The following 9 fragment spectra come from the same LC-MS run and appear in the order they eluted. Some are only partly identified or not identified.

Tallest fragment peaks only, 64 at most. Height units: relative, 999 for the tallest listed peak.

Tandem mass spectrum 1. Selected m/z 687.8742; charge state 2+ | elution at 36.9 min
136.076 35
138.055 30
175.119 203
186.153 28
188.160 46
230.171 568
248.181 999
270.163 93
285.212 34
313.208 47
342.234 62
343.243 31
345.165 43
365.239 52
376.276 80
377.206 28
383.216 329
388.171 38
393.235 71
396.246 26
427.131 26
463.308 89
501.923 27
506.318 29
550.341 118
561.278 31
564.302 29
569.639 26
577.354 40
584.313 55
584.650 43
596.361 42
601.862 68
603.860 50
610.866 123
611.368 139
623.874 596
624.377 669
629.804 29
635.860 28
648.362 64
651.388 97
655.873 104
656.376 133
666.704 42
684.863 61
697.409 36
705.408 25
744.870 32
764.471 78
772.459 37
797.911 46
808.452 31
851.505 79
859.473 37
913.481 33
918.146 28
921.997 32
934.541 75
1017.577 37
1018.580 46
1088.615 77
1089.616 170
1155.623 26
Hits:
1. (tmt)-M(ox)M(ox)SLTSSK(tmt), fairly confident
Theoretical neutral mass: 1373.7300 Da | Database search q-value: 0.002 | Observed mass: 1373.734 Da | Order taken from the database: none
Assigned peaks: intact tag (230.17); y1 (376.28); b1 (377.21); y2 (463.31); y3 (550.34); y4 (651.39); p-CH4SO^2 (655.87); p-CH4SO^2 isotope (656.38); y5 (764.47); y6 (851.51); y7-CH4SO (934.54)

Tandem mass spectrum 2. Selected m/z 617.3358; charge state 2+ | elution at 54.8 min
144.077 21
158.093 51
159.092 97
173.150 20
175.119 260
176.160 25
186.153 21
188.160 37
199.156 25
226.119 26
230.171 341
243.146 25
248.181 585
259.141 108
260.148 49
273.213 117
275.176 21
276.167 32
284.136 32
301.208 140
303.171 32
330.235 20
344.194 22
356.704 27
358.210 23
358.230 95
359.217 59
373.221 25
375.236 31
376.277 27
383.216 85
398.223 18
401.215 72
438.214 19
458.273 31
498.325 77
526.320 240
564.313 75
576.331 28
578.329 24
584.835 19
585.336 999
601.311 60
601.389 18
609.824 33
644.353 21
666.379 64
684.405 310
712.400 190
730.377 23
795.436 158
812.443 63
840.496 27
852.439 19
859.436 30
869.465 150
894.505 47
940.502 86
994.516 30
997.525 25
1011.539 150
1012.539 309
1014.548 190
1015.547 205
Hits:
1. (tmt)-AGPAWM(ox)VTR, confident
Theoretical neutral mass: 1232.6539 Da | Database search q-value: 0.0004 | Observed mass: 1232.657 Da | Order taken from the database: P3-A4
Assigned peaks: y1-NH3 (158.09); imm(W) (159.09); y1 (175.12); GPA internal (226.12); intact tag (230.17); y2-NH3 (259.14); a1 (273.21); y2 (276.17); b1 (301.21); a2 (330.24); y3-NH3 (358.21); b2 (358.23); y3 (375.24); y4-CH4SO (458.27); a4 (498.33); b4 (526.32); p-CH4SO^2 (585.34); y5-CH4SO (644.35); a5 (684.41); b5 (712.40); b6-CH4SO (795.44); y7-CH4SO (812.44); b6 (859.44); y8-CH4SO (869.47); b7-CH4SO (894.51); b7-H2O (940.50)

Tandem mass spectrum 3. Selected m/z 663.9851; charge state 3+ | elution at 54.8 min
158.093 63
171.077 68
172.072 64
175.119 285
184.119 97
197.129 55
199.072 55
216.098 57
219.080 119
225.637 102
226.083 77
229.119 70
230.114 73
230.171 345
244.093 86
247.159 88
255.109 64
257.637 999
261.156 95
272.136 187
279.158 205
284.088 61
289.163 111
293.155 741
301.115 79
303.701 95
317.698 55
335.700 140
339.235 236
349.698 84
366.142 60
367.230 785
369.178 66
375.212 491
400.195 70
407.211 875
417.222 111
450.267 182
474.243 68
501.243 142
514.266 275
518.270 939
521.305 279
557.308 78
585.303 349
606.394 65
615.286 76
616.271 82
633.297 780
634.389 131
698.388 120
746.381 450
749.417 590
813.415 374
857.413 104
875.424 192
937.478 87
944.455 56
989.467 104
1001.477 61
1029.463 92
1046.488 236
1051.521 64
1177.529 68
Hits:
1. (tmt)-HM(ox)ALDMGNEIDTQNR, confident
Theoretical neutral mass: 1988.9247 Da | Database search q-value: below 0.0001 | Observed mass: 1988.933 Da | Order taken from the database: none
Assigned peaks: y1-NH3 (158.09); GN internal (172.07); y1 (175.12); b1^2 (184.12); NE-CO internal (216.10); M(ox)A internal (219.08); NE-H2O internal (226.08); LD internal (229.12); TQ internal (230.11); intact tag (230.17); NE internal (244.09); b2^2 (257.64); y2-NH3 (272.14); y2 (289.16); b3^2 (293.16); GNE internal (301.12); a1 (339.24); b4^2 (349.70); b1 (367.23); y3-NH3 (400.20); b5^2 (407.21); y3 (417.22); b2-CH4SO (450.27); b7^2 (501.24); b2 (514.27); y4 (518.27); b3-CH4SO (521.31); a3 (557.31); b3 (585.30); y5-H2O (615.29); y5-NH3 (616.27); y5 (633.30); b4-CH4SO (634.39); b4 (698.39); y6 (746.38); b5-CH4SO (749.42); b5 (813.42); y7-H2O (857.41); y7 (875.42); b7-CH4SO (937.48); b6 (944.46); y8 (989.47); b7 (1001.48); y9-NH3 (1029.46); y9 (1046.49); b8-CH4SO (1051.52); y10 (1177.53)

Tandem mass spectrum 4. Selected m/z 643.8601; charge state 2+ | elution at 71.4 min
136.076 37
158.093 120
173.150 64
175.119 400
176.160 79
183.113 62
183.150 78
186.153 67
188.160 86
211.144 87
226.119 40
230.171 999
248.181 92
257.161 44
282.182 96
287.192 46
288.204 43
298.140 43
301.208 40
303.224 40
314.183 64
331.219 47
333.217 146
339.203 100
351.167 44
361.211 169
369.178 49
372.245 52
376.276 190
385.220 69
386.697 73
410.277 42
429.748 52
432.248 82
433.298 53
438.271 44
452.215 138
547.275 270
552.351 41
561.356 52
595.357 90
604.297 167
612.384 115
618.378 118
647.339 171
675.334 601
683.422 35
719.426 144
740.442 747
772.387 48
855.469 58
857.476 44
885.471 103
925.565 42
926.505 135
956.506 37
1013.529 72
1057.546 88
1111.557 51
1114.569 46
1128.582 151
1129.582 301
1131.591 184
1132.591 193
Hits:
1. (tmt)-MADGAPLAGVR, confident
Theoretical neutral mass: 1285.7015 Da | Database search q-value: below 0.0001 | Observed mass: 1285.706 Da | Order taken from the database: none
Assigned peaks: y1-NH3 (158.09); y1 (175.12); PL-CO internal (183.15); PL internal (211.14); GAP internal (226.12); intact tag (230.17); y2-NH3 (257.16); APL internal (282.18); y3-NH3 (314.18); a1 (333.22); GAPL internal (339.20); b1 (361.21); y4-NH3 (385.22); b2 (432.25); PLAGV internal (438.27); b3 (547.28); y6-NH3 (595.36); b4 (604.30); y6 (612.38); a5 (647.34); b5 (675.33); y7 (683.42); y8 (740.44); b6 (772.39); y9 (855.47); a7 (857.48); b7 (885.47); y10 (926.51); b8 (956.51); b9 (1013.53)

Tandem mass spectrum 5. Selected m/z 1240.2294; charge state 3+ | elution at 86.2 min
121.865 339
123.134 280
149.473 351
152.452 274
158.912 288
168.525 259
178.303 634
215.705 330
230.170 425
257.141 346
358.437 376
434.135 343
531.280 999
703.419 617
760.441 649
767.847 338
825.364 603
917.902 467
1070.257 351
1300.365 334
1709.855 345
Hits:
1. (tmt)-DK(tmt)EDDGGEDDDANC(cam)NLIC(cam)GDEYGPETK(tmt), tentative
Observed mass: 3717.666 Da
Assigned peaks: intact tag (230.17); b5^2 (531.28); y4 (703.42); y5 (760.44); b10^2 (767.85); b11^2 (825.36); b13^2 (917.90)

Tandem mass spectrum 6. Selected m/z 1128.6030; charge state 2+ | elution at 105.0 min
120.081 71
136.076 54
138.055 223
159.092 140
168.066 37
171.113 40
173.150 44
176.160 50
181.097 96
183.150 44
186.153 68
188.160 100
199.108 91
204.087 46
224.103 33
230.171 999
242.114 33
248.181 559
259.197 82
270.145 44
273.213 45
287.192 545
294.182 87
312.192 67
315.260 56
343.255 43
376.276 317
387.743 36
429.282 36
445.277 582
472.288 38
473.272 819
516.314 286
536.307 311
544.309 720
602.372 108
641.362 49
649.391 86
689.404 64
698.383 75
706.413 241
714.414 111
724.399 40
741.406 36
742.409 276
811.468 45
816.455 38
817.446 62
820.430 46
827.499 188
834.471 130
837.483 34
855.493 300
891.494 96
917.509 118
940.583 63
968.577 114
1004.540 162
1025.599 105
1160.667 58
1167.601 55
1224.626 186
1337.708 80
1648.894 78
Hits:
1. (tmt)-GWAPTLIGYSM(ox)QGLC(cam)K(tmt), confident
Theoretical neutral mass: 2255.1848 Da | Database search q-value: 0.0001 | Observed mass: 2255.191 Da | Order taken from the database: Y9-M11
Assigned peaks: imm(Y) (136.08); imm(W) (159.09); IG internal (171.11); PT-H2O internal (181.10); PT internal (199.11); intact tag (230.17); a1 (259.20); APT internal (270.15); b1 (287.19); PTL-H2O internal (294.18); PTL internal (312.19); y1 (376.28); a2 (445.28); b2 (473.27); a3 (516.31); y2 (536.31); b3 (544.31); b4 (641.36); y3 (649.39); y4 (706.41); a5 (714.41); b5-H2O (724.40); b5 (742.41); y5-NH3 (817.45); a6 (827.50); y5 (834.47); b6-H2O (837.48); b6 (855.49); y6-CH4SO (917.51); a7 (940.58); b7 (968.58); y7-CH4SO (1004.54); b8 (1025.60); y8-CH4SO (1167.60); y9-CH4SO (1224.63); y10-CH4SO (1337.71); y13-CH4SO (1648.89)

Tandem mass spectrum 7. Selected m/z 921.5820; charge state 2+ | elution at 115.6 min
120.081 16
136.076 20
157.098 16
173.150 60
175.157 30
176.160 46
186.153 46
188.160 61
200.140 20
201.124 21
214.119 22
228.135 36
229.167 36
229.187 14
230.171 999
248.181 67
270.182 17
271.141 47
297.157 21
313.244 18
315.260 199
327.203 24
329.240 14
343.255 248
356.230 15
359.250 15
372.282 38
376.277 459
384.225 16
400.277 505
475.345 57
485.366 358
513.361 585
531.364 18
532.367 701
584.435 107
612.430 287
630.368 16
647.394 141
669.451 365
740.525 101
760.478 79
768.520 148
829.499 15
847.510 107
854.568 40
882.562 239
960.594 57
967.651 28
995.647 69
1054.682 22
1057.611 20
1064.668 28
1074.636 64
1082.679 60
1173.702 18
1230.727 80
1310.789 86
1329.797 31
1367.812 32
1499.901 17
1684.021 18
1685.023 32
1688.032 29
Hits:
1. (tmt)-LGLVGVNLSLDGVK(tmt), confident
Theoretical neutral mass: 1841.1392 Da | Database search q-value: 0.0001 | Observed mass: 1841.149 Da | Order taken from the database: none
Assigned peaks: VG internal (157.10); NL-CO internal (200.14); LS internal (201.12); VN internal (214.12); NL internal (228.14); intact tag (230.17); GLV internal (270.18); GVN internal (271.14); a1 (315.26); VNL internal (327.20); b1 (343.26); y1-NH3 (359.25); a2 (372.28); y1 (376.28); GVNL internal (384.23); b2 (400.28); y2 (475.35); a3 (485.37); b3 (513.36); y3 (532.37); a4 (584.44); b4 (612.43); y4-NH3 (630.37); y4 (647.39); b5 (669.45); a6 (740.53); y5 (760.48); b6 (768.52); y6-H2O (829.50); y6 (847.51); a7 (854.57); b7 (882.56); y7 (960.59); a8 (967.65); b8 (995.65); a9 (1054.68); y8-NH3 (1057.61); b9-H2O (1064.67); y8 (1074.64); b9 (1082.68); y9 (1173.70); y10 (1230.73); b11 (1310.79); y11 (1329.80); b12 (1367.81); y13 (1499.90)

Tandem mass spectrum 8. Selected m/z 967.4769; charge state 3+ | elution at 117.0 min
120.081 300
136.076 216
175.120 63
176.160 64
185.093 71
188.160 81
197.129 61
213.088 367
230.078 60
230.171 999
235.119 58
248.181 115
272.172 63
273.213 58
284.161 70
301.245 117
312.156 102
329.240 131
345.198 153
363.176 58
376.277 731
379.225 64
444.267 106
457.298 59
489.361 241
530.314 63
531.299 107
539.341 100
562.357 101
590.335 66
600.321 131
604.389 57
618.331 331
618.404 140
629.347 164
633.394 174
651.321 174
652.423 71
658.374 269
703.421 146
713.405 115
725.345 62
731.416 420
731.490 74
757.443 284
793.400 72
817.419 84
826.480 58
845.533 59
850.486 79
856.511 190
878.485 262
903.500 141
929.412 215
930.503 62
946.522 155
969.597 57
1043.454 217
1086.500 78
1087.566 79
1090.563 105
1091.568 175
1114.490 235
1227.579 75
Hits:
1. (tmt)-YEEYDNAIITMMNHPTDAWK(tmt), fairly confident
Theoretical neutral mass: 2899.3926 Da | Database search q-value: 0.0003 | Observed mass: 2899.409 Da | Order taken from the database: Y1-E3, Y4-D5, I9-H14, P15-D17
Assigned peaks: imm(Y) (136.08); intact tag (230.17); y1 (376.28); y2 (562.36); y3 (633.39); b3 (651.32); b5 (929.41); y6 (946.52); b6 (1043.45); a7 (1086.50); b7 (1114.49); b8 (1227.58)
Probably mixed in: (tmt)-DVSSLFPDVVNC(cam)M(ox)QTDNLELK(tmt) [z=3] - b2 (444.27); y2 (489.36); b3 (531.30); b4 (618.33); y3 (618.40); b5 (731.42); y4 (731.49); y5 (845.53); b6 (878.49); b8 (1090.56)

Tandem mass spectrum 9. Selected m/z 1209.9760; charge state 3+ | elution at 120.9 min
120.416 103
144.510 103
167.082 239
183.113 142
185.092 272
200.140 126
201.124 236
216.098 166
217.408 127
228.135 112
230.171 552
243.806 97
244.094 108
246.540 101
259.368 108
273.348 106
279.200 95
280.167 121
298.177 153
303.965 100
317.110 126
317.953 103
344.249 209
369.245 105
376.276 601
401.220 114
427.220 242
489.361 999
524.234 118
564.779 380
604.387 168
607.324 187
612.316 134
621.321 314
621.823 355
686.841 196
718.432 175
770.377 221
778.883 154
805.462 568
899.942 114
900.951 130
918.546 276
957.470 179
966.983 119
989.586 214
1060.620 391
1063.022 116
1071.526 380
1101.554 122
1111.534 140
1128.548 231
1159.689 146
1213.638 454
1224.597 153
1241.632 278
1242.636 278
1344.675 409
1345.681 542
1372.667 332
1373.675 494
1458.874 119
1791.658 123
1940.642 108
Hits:
1. (tmt)-RSYSSSSGSLMPSLENLDLSQVAAISNDLK(tmt), fairly confident
Theoretical neutral mass: 3626.8867 Da | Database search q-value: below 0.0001 | Observed mass: 3626.906 Da | Order taken from the database: R1-S9, P12-S13, L14-E15, N16-Q21
Assigned peaks: PS-H2O internal (167.08); SL-H2O internal (183.11); PS internal (185.09); NL-CO internal (200.14); SL internal (201.12); SQ internal (216.10); NL internal (228.14); intact tag (230.17); EN internal (244.09); PSL-H2O internal (280.17); PSL internal (298.18); SND internal (317.11); y1 (376.28); PSLE internal (427.22); y2 (489.36); b9^2 (564.78); y3 (604.39); b10-H2O^2 (612.32); b10^2 (621.32); b10^2 isotope (621.82); b11^2 (686.84); y4 (718.43); b13-NH3^2 (770.38); b13^2 (778.88); y5 (805.46); b15^2 (899.94); y6 (918.55); y7 (989.59); y8 (1060.62); b9 (1128.55); y9 (1159.69); a10 (1213.64); b10-NH3 (1224.60); b10 (1241.63); b10 isotope (1242.64); a11 (1344.68); a11 isotope (1345.68); b11 (1372.67); b11 isotope (1373.68)

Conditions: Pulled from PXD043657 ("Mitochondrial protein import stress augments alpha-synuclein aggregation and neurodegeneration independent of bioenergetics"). This one is from Mus musculus. Experimental condition: material: spinal cord, Triton X-100 insoluble fraction; extract: 0.5% Triton X-100 insoluble fraction. The peptides result from digestion with trypsin. Instrument for these spectra: Orbitrap Fusion Lumos.